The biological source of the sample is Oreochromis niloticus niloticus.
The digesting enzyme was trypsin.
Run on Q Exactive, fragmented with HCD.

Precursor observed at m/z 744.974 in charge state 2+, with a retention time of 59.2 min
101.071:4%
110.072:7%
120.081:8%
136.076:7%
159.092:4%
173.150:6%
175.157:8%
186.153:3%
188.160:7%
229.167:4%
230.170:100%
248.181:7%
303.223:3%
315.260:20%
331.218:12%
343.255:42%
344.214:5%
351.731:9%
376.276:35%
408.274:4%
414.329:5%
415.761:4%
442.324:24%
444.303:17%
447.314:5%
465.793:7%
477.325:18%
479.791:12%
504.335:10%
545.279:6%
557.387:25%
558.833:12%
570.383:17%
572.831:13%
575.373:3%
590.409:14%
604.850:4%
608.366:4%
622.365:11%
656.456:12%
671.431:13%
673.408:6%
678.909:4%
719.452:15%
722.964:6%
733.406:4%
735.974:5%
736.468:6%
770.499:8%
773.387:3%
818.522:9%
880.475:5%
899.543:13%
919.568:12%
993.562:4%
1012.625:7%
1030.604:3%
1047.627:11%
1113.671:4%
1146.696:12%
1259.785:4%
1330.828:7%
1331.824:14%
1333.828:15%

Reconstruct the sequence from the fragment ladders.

Converting the precursor at m/z 744.974 (2+) to neutral mass gives 1487.933 Da.

y series read C-terminus first; origin at water plus a proton (19.018):
y1 376.276: +357.258 = K(+229.16)
y2 477.325: +101.049 = T
y3 590.409: +113.084 = L/I
y4 719.452: +129.043 = E
y5 818.522: +99.070 = V
y6 919.568: +101.046 = T
y7 1047.627: +128.059 = Q
y8 1146.696: +99.069 = V
Whole peptide (MH+) minus the last y ion: 342.24 = L/I with the terminal +229.16

b fragments, read from the N-terminus, starting with one proton (1.007):
b1 343.255: +342.248 = L/I with the terminal +229.16
b2 442.324: +99.069 = V
b3 570.383: +128.059 = Q
b4 671.431: +101.048 = T
b5 770.499: +99.068 = V
b6 899.543: +129.044 = E
b7 1012.625: +113.082 = L/I
b8 1113.671: +101.046 = T
MH+ - H2O - last b ion: 357.26 = K(+229.16)

Record: peptide (+229.16)-LVQTVELTK(+229.16), matched; mass 1487.933 Da, calculated. Caveat: nothing in these steps tells L from I.

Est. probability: 99%
What each peak is: 101.071 = immonium Q; 230.170 = intact tag; 315.260 = a1; 343.255 = b1; 376.276 = y1; 414.329 = a2; 442.324 = b2; 477.325 = y2; 570.383 = b3; 590.409 = y3; 671.431 = b4; 719.452 = y4; 735.974 = prec-H2O^2+; 736.468 = prec-NH3^2+; 770.499 = b5; 818.522 = y5; 899.543 = b6; 919.568 = y6; 1012.625 = b7; 1030.604 = y7-NH3; 1047.627 = y7; 1113.671 = b8; 1146.696 = y8